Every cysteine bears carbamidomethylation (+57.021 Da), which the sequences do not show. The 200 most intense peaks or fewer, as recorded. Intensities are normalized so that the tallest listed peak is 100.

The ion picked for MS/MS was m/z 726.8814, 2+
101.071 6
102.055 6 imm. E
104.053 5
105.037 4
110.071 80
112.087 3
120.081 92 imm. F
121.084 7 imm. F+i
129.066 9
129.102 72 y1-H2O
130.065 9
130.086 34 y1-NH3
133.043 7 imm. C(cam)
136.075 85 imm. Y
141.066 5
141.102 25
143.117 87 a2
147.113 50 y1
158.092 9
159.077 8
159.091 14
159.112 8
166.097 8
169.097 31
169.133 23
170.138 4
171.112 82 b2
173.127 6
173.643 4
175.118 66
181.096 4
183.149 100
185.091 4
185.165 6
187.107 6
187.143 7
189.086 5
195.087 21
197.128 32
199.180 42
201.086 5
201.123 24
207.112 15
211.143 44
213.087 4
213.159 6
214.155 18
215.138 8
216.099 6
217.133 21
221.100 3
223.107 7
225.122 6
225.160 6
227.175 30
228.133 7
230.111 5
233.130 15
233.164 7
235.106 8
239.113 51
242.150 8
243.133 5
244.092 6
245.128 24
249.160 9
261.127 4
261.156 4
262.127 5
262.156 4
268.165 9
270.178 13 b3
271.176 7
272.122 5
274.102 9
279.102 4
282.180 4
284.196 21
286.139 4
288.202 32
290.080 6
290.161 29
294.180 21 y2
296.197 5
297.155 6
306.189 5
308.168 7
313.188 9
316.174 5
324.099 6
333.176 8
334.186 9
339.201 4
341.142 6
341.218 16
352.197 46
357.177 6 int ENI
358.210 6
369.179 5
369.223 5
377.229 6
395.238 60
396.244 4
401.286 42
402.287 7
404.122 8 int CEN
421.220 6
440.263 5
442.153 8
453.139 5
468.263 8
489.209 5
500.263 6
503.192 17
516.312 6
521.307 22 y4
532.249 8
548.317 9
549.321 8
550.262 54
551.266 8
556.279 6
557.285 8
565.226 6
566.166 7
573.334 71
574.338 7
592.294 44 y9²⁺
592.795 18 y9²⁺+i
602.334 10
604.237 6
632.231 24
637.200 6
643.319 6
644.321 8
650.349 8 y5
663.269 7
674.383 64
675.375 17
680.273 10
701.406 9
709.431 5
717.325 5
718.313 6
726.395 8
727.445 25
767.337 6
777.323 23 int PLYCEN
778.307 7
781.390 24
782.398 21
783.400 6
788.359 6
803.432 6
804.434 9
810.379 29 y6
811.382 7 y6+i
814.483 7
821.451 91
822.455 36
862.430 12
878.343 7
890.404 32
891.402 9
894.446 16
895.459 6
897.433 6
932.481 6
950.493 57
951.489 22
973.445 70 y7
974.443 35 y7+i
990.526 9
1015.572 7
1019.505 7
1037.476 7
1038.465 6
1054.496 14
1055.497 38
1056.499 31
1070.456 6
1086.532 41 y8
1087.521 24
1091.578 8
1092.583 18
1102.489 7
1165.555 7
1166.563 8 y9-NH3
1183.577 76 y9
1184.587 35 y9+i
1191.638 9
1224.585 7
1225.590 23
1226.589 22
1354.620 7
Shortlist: {"GIVPLYCENIFK": "99%"}
Precursor error: -0.0 ppm; Bond coverage: 9 of 11; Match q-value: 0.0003; Source protein: Kinesin motor domain-containing protein (MEDL_16488, A0A8S3R416); Taxon: Mytilus edulis; Measured neutral mass: 1451.748 Da

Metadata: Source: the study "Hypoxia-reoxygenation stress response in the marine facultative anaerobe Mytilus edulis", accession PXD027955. The material is from Mytilus edulis. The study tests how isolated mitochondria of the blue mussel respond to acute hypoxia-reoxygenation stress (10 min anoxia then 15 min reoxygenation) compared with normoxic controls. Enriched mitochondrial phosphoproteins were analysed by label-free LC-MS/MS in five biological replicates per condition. Recorded for this sample: material: digestive gland mitochondria; extract: phosphoprotein enrichment; treatment: hypoxia-reoxygenation (10 min anoxia, 15 min reoxygenation). Digestion was done with trypsin. The experiment used Q Exactive as its mass spectrometer.